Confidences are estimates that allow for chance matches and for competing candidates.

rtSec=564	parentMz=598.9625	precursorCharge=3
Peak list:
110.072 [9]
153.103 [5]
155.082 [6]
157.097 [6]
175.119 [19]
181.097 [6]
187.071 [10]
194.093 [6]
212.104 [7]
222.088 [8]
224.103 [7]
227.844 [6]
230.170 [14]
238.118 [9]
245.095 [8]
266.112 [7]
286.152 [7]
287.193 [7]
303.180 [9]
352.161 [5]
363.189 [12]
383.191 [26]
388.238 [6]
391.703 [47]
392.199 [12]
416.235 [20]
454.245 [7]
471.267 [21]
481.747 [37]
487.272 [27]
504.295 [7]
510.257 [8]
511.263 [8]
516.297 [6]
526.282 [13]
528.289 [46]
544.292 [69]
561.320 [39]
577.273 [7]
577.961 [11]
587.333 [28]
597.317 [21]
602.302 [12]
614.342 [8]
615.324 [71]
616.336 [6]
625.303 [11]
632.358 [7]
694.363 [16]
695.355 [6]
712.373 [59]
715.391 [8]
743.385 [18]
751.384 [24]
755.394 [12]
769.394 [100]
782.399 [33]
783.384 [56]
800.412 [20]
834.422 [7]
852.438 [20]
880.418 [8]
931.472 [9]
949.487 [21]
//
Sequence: no reliable match
Measured neutral mass: 1793.866 Da

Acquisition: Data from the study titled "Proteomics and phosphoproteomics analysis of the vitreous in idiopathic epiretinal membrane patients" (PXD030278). Taxonomy: Homo sapiens. Recorded for this sample: material: vitreous humor. The enzyme used for digestion was trypsin. The spectra come from Orbitrap Exploris 480, and fragmentation was by HCD.